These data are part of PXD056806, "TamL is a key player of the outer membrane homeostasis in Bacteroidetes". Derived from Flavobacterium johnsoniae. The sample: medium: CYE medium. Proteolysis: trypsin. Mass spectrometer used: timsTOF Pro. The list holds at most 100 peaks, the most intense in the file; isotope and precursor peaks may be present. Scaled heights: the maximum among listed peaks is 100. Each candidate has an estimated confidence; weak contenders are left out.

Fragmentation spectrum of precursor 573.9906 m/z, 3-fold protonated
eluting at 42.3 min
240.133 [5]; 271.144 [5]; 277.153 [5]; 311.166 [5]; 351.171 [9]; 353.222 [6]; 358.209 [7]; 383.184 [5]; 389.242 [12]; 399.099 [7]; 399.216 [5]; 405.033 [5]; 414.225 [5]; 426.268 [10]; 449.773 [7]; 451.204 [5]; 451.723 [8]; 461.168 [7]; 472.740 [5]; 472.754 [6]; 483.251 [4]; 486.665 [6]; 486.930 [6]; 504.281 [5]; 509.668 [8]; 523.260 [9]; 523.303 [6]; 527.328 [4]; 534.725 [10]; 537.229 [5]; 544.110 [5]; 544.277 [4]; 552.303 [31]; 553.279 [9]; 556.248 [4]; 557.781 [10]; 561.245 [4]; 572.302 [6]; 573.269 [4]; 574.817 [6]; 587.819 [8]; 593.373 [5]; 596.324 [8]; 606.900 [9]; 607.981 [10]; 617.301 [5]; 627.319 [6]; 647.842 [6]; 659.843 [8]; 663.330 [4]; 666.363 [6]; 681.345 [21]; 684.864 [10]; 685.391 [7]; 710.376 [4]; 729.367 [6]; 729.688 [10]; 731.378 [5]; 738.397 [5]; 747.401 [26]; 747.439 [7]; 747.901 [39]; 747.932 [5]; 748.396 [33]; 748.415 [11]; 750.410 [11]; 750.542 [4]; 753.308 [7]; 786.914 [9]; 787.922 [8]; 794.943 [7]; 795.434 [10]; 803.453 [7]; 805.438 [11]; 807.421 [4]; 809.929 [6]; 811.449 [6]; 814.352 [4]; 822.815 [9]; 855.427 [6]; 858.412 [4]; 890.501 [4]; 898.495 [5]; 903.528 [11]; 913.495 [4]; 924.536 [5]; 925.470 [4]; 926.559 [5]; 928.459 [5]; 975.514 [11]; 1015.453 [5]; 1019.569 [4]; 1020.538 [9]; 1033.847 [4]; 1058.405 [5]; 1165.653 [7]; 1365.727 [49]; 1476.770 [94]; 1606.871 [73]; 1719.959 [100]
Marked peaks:
| m/z | ion |
|---|---|
| 1719.959 | p |
| 1476.770 | y12-NH3 |
| 1606.871 | y13 |
| 1365.727 | y11 |
| 747.901 | y12²⁺ 13C |
| 748.396 | y12²⁺ 13C2 |
| 552.303 | y4 |
| 747.401 | y12²⁺ |
| 681.345 | y5 |
| 389.242 | y3 |
| 426.268 | b4 |
| 795.434 | y13-NH3²⁺ |
| 1020.538 | y8-NH3 |
| 794.943 | y13-H2O²⁺ |
| 1165.653 | y9 |
| 647.842 | y10²⁺ |
| 666.363 | b11²⁺ |
| 738.397 | y12-H2O²⁺ |
| 663.330 | y5-H2O |
Sequences that fit:
1. LLQAEKDKIEYLEK (0.99)
PTMs: none
Calculated mass: 1718.9455 Da
Share of listed intensity explained: 51%
From protein: Transcriptional regulator, XRE family (Fjoh_3720, A5FDI5)
Protein's organism: Flavobacterium johnsoniae
Measured neutral mass: 1718.950 Da
Residues the ladder does not order: K6-I9, L12-K14